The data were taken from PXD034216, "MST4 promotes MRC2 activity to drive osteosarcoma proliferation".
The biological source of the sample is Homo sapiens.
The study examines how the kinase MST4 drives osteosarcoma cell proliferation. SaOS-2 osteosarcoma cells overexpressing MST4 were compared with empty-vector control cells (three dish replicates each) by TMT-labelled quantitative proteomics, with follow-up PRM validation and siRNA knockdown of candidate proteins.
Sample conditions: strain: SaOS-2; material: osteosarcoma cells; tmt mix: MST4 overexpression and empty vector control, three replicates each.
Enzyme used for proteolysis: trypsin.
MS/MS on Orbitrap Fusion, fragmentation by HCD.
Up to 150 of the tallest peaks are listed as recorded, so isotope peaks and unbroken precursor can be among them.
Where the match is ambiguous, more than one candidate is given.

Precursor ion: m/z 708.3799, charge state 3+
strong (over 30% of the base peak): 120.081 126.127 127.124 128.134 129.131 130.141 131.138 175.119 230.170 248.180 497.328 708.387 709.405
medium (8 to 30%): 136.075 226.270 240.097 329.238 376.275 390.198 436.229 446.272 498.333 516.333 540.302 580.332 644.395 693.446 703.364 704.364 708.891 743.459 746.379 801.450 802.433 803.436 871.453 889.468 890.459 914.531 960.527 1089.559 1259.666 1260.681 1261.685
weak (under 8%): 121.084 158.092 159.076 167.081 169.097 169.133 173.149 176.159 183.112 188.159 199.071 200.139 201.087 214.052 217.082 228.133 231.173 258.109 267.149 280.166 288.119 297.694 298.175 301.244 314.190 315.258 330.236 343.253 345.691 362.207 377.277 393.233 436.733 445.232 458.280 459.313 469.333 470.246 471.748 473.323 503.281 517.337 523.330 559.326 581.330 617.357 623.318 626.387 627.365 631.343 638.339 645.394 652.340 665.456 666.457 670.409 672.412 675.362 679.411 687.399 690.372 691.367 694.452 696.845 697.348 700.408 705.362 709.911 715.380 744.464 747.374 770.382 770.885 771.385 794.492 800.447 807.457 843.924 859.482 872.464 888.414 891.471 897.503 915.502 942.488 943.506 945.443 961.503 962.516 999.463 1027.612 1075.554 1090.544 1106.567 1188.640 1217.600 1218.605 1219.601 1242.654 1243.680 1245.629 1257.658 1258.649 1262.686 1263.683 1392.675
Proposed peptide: [TMT6plex]-YFYVSAEQVVQGM[Oxidation]K[TMT6plex]
Est. probability: 99%
PTMs: a TMT 6/10/11-plex tag on the N-terminus, oxidation on M13 and a TMT 6/10/11-plex tag on K14
Elemental formula: C92[13C]8H153N19[15N]2O27S
Bonds covered: 9 of 13
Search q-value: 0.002
From protein: Thioredoxin domain-containing protein 12 (TXNDC12, O95881)
Location: 139-152
Measured neutral mass: 2122.118 Da
Ion assignments:
120.081: imm(F)
121.084: imm(F) isotope
126.127: reporter ion
127.124: reporter ion
128.134: reporter ion
129.131: reporter ion
130.141: reporter ion
131.138: reporter ion
136.075: imm(Y)
230.170: cleaved tag
231.173: cleaved tag isotope
288.119: int SAE
376.275: y_1
377.277: y_1 isotope
393.233: b_1
459.313: y_2-CH4SO
516.333: y_3-CH4SO
517.337: y_3-CH4SO isotope
540.302: b_2
580.332: y_3
644.395: y_4-CH4SO
645.394: y_4-CH4SO isotope
652.340: y_10-H2O++
691.367: y_4-NH3
703.364: b_3
704.364: b_3 isotope
705.362: b_3 2nd isotope
743.459: y_5-CH4SO
744.464: y_5-CH4SO isotope
802.433: b_4
803.436: b_4 isotope
807.457: y_5
871.453: b_5-H2O
872.464: b_5-H2O isotope
889.468: b_5
942.488: b_6-H2O
1217.600: b_8
1218.605: b_8 isotope
1219.601: b_8 2nd isotope